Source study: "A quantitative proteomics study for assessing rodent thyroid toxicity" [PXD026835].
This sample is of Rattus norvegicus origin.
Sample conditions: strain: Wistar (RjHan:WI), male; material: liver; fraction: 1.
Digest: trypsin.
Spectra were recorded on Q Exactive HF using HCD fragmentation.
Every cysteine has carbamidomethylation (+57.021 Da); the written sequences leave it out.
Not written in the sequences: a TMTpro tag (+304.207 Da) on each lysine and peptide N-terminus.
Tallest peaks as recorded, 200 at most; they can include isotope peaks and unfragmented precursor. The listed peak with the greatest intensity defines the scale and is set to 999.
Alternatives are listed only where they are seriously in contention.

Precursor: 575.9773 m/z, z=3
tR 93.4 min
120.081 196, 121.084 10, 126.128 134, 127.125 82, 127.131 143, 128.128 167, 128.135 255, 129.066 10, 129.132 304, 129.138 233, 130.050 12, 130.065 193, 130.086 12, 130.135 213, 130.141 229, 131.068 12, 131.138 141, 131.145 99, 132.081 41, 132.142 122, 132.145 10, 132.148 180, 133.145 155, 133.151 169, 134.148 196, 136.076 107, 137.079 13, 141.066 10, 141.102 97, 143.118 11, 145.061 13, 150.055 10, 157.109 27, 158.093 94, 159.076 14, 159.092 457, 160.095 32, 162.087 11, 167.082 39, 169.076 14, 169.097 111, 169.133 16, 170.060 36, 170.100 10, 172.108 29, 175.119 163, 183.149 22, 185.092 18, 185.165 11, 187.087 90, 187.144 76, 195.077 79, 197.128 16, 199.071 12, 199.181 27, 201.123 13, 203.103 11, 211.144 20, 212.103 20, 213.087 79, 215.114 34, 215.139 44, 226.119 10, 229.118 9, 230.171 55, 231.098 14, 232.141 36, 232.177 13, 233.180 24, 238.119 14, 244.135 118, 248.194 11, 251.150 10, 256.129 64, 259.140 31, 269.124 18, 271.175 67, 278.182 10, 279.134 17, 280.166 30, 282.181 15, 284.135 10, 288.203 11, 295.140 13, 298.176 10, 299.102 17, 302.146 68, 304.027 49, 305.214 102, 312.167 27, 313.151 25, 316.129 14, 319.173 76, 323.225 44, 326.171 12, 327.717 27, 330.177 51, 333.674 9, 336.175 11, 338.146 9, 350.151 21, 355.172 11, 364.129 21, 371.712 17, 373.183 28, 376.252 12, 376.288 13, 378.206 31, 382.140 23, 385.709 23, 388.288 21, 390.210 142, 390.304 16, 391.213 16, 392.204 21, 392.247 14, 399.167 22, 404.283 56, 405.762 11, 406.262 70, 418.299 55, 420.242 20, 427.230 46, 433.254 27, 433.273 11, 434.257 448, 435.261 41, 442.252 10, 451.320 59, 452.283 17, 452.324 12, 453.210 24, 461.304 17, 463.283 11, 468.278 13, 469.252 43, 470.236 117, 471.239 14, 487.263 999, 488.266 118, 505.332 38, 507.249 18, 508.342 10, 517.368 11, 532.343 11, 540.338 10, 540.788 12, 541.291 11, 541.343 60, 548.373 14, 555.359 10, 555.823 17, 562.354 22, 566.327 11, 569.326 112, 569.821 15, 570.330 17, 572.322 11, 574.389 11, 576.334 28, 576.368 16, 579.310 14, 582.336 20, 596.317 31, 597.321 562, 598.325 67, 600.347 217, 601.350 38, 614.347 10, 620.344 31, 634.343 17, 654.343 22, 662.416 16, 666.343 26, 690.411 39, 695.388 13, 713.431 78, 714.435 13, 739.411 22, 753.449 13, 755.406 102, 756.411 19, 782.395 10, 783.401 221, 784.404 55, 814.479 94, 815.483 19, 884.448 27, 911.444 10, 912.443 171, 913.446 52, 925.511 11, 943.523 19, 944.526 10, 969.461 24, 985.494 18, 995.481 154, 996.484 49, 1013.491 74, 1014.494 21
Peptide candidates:
#1 EYWETLLPASGR - confident, 99%
Modifications: only the fixed ones | Mass error: +2.5 ppm | Backbone bonds with an ion: 11 of 11 | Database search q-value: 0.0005 | Protein's organism: Rattus norvegicus | Neutral mass: 1724.910 Da
Interpreted peaks: 487.263: y5, 597.321: b2, 159.092: W immonium, 434.257: b1, 129.132: tag reporter, 128.135: tag reporter, 129.138: tag reporter, 130.141: tag reporter, 783.401: b3, 600.347: y6, 130.135: tag reporter, 134.148: tag reporter, 132.148: tag reporter, 912.443: b4, 133.151: tag reporter, 128.128: tag reporter, 175.119: y1, 133.145: tag reporter, 995.481: b5-H2O, 127.131: tag reporter, 390.210: y4, 131.138: tag reporter, 126.128: tag reporter, 132.142: tag reporter, 244.135: y5(2+), 488.266: y5 M+1, 470.236: y5-NH3, 569.326: a2, 169.097: int PA, 136.076: Y immonium, 305.214: intact tag, 755.406: a3, 131.145: tag reporter, 141.102: int PA-CO, 158.093: y1-NH3, 814.479: y8, 127.125: tag reporter, 213.087: int ET-H2O, 713.431: y7, 187.144: int TL-CO, 319.173: y3, 1013.491: b5, 406.262: a1, 302.146: y3-NH3, 598.325: b2 M+1, 256.129: int PAS, 784.404: b3 M+1, 913.446: b4 M+1, 996.484: b5-H2O M+1, 215.139: int TL, 469.252: y5-H2O, 435.261: b1 M+1, 601.350: y6 M+1, 232.141: y2, 215.114: y2-NH3, 160.095: W immonium M+1, 373.183: y4-NH3, 884.448: a4, 157.109: y1-H2O, 313.151: int PASG, 183.149: int LP-CO, 350.151: int YW, 1014.494: b5 M+1, 582.336: y6-H2O, 211.144: int LP, 943.523: y9, 815.483: y8 M+1, 756.411: a3 M+1, 985.494: a5, 570.330: a2 M+1, 391.213: y4 M+1, 197.128: int TL-H2O, 282.181: int LPA, 159.076: int AS, 471.239: y5-NH3 M+1, 238.119: int PAS-H2O, 579.310: b2-H2O, 316.129: int WE, 231.098: int ET, 137.079: Y immonium M+1, 714.435: y7 M+1, 145.061: int SG, 203.103: int ET-CO, 925.511: y9-H2O, 944.526: y9 M+1, 170.100: int PA M+1, 132.145: tag reporter, 141.066: int AS-H2O